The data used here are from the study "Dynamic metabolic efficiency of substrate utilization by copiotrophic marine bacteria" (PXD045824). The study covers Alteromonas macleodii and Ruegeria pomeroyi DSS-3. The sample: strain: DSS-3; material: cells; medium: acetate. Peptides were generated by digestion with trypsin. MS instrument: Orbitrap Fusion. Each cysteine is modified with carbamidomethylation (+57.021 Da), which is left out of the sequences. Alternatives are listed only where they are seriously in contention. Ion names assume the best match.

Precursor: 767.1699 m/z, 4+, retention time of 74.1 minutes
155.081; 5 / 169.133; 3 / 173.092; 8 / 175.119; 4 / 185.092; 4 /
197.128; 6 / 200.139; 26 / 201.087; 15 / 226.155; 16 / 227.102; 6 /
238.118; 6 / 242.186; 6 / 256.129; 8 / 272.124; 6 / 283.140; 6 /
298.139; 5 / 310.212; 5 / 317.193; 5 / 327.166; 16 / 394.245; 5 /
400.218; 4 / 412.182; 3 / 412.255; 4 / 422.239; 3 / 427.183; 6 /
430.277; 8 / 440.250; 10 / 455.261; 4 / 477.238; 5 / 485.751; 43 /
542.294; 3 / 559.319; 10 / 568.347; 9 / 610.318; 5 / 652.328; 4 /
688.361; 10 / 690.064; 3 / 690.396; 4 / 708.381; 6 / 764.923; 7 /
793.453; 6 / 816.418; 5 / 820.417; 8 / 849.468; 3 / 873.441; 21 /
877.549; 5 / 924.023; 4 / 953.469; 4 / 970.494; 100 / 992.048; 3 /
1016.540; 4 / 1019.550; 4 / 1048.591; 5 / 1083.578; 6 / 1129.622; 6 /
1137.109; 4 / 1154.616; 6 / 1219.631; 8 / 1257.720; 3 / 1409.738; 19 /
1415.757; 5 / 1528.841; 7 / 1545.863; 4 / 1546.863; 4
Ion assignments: 155.081: internal PG, 169.133: internal PV-CO, 173.092: a2, 175.119: y1, 185.092: internal PS, 197.128: internal PV, 200.139: internal AK, 201.087: b2, 226.155: internal KP, 227.102: internal PE, 238.118: internal PSA-H2O, 242.186: internal LK, 256.129: internal PSA, 272.124: b3, 283.140: internal PGQ, 298.139: internal PEA, 310.212: internal PVL, 317.193: y3, 327.166: internal PSAA, 394.245: internal KPAP, 400.218: b4, 412.182: internal PGQE, 427.183: internal PEAE, 430.277: y4, 440.250: internal PSAAL, 477.238: y9-NH3 2+, 485.751: y9 2+, 542.294: y10 2+, 559.319: y5, 610.318: b12 2+, 652.328: internal PKPEAE, 688.361: y6, 708.381: b14 2+, 764.923: b15 2+, 793.453: b8, 816.418: y7, 873.441: y8, 924.023: y18 2+, 953.469: y9-NH3, 970.494: y9, 992.048: b20 2+, 1019.550: b10, 1048.591: b21 2+, 1083.578: y10, 1137.109: y22 2+, 1154.616: y11, 1219.631: b12, 1409.738: y14, 1415.757: b14, 1528.841: b15
Plausible peptides:
1) AEAKPAPKPEAEPVLKPSAALPGQEELAAR | 99%
Mods: none
Molecular formula: C136H225N37O43
Mass error: -1.7 ppm
Backbone bonds with an ion: 19 of 29
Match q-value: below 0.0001
Source protein: NADH:ubiquinone oxidoreductase 41 kD complex I subunit (nuoE, Q5LPR9)
Position in protein: 266-295